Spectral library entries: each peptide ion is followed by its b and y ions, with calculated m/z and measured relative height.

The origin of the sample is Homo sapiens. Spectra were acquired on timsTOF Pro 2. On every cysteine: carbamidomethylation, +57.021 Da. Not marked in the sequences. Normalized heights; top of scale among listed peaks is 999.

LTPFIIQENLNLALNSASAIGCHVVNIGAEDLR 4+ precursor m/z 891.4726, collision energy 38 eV
m/z=403.230 | I=288 | ann=y3+; m/z=459.260 | I=423 | ann=b4+; m/z=532.273 | I=315 | ann=y4+; m/z=572.344 | I=612 | ann=b5+; m/z=603.310 | I=441 | ann=y5+; m/z=660.331 | I=360 | ann=y6+; m/z=685.428 | I=864 | ann=b6+; m/z=691.846 | I=216 | ann=y12++; m/z=720.357 | I=324 | ann=y13++; m/z=773.415 | I=432 | ann=y7+;
m/z=776.899 | I=603 | ann=y14++; m/z=812.417 | I=90 | ann=y15++; m/z=855.933 | I=387 | ann=y16++; m/z=887.458 | I=333 | ann=y8+; m/z=891.452 | I=342 | ann=y17++; m/z=934.968 | I=459 | ann=y18++; m/z=942.529 | I=90 | ann=b8+; m/z=986.527 | I=279 | ann=y9+; m/z=991.989 | I=999 | ann=y19++; m/z=1048.531 | I=864 | ann=y20++;
m/z=1084.050 | I=549 | ann=y21++; m/z=1140.592 | I=585 | ann=y22++; m/z=1169.656 | I=99 | ann=b10+; m/z=1283.699 | I=252 | ann=b11+; m/z=1375.698 | I=189 | ann=y26++; m/z=1396.783 | I=468 | ann=b12+; m/z=1439.727 | I=90 | ann=y27++; m/z=1467.821 | I=243 | ann=b13+; m/z=1694.882 | I=243 | ann=b32++

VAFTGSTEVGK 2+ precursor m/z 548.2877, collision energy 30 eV
m/z=303.203 | I=226 | ann=y3+; m/z=318.181 | I=631 | ann=b3+; m/z=432.245 | I=264 | ann=y4+; m/z=533.293 | I=641 | ann=y5+; m/z=620.325 | I=245 | ann=y6+; m/z=677.346 | I=999 | ann=y7+; m/z=778.394 | I=415 | ann=y8+; m/z=925.463 | I=330 | ann=y9+; m/z=996.500 | I=500 | ann=y10+

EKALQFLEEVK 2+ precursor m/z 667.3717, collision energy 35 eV
m/z=246.181 | I=691 | ann=y2+; m/z=258.145 | I=999 | ann=b2+; m/z=329.182 | I=852 | ann=b3+; m/z=375.224 | I=999 | ann=y3+; m/z=442.266 | I=573 | ann=b4+; m/z=504.266 | I=514 | ann=y4+; m/z=617.350 | I=749 | ann=y5+; m/z=764.419 | I=764 | ann=y6+; m/z=830.477 | I=162 | ann=b7+; m/z=892.477 | I=896 | ann=y7+;
m/z=959.520 | I=808 | ann=b8+; m/z=1005.562 | I=338 | ann=y8+; m/z=1076.599 | I=558 | ann=y9+; m/z=1088.562 | I=162 | ann=b9+; m/z=1187.631 | I=558 | ann=b10+

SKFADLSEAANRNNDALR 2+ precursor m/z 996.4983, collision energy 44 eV
m/z=288.203 | I=999 | ann=y2+; m/z=359.240 | I=717 | ann=y3+; m/z=549.267 | I=154 | ann=b5+; m/z=702.353 | I=282 | ann=y6+; m/z=749.383 | I=269 | ann=b7+; m/z=949.463 | I=179 | ann=b9+; m/z=1114.571 | I=141 | ann=y10+; m/z=1443.730 | I=307 | ann=y13+

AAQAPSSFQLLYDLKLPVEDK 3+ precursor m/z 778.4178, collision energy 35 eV
m/z=271.140 | I=914 | ann=b3+; m/z=342.177 | I=716 | ann=b4+; m/z=391.182 | I=613 | ann=y3+; m/z=471.287 | I=368 | ann=y8++; m/z=587.304 | I=999 | ann=y5+; m/z=610.332 | I=519 | ann=y10++; m/z=666.874 | I=264 | ann=y11++; m/z=700.388 | I=698 | ann=y6+; m/z=723.416 | I=500 | ann=y12++; m/z=828.483 | I=707 | ann=y7+;
m/z=860.980 | I=349 | ann=y14++; m/z=904.496 | I=839 | ann=y15++; m/z=941.567 | I=94 | ann=y8+; m/z=948.012 | I=669 | ann=y16++; m/z=996.538 | I=679 | ann=y17++; m/z=1032.057 | I=999 | ann=y18++; m/z=1036.557 | I=424 | ann=b19++; m/z=1056.594 | I=104 | ann=y9+; m/z=1096.086 | I=565 | ann=y19++; m/z=1219.657 | I=339 | ann=y10+;
m/z=1332.741 | I=339 | ann=y11+; m/z=1392.679 | I=198 | ann=b13+